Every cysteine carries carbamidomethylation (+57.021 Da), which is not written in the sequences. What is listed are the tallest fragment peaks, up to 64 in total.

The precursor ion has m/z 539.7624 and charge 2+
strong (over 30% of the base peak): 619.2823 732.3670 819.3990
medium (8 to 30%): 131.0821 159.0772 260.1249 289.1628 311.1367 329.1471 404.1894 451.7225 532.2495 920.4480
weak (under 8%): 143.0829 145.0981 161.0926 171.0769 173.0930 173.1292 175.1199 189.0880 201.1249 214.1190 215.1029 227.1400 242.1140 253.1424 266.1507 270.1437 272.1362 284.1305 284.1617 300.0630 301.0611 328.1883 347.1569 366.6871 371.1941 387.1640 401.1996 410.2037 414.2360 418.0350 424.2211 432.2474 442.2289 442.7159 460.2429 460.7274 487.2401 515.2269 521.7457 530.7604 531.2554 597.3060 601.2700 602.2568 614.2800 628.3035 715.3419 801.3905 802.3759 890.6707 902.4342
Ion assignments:
619.2823: y_5
819.3990: y_7
732.3670: y_6
289.1628: y_2
920.4480: y_8
159.0772: b_2
131.0821: a_2
532.2495: y_4
329.1471: b_4-H2O
260.1249: b_3
451.7225: y_8-H2O^2
404.1894: y_3
189.0880: TS internal
171.0769: TS-H2O internal
602.2568: y_5-NH3
442.2289: b_5-H2O
242.1140: b_3-H2O
530.7604: parent-H2O^2
161.0926: TS-CO internal
487.2401: y_9-H2O^2
902.4342: y_8-H2O
460.7274: y_8^2
272.1362: y_2-NH3
401.1996: y_7-H2O^2
173.0930: AT internal
366.6871: y_6^2
175.1199: y_1
801.3905: y_7-H2O
802.3759: y_7-NH3
173.1292: SL-CO internal
432.2474: a_5
347.1569: b_4
515.2269: y_4-NH3
460.2429: b_5
601.2700: y_5-H2O
201.1249: SL internal
715.3419: y_6-NH3
387.1640: y_3-NH3
410.2037: y_7^2
145.0981: AT-CO internal
Proposed sequence: SATSLSQDNR
Match probability: 99%
Not ruled out: nothing close
PTMs: none | Monoisotopic mass: 1077.5051 Da | Cleavages seen: 8 of 9 | Source protein: P2Y purinoceptor 12 (P2RY12, Q9H244) | Location: 318-327 | Measured neutral mass: 1077.510 Da | Residues whose order the peaks leave open: S1-A2

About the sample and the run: The biological source of the sample is Homo sapiens. Fragmentation method: HCD.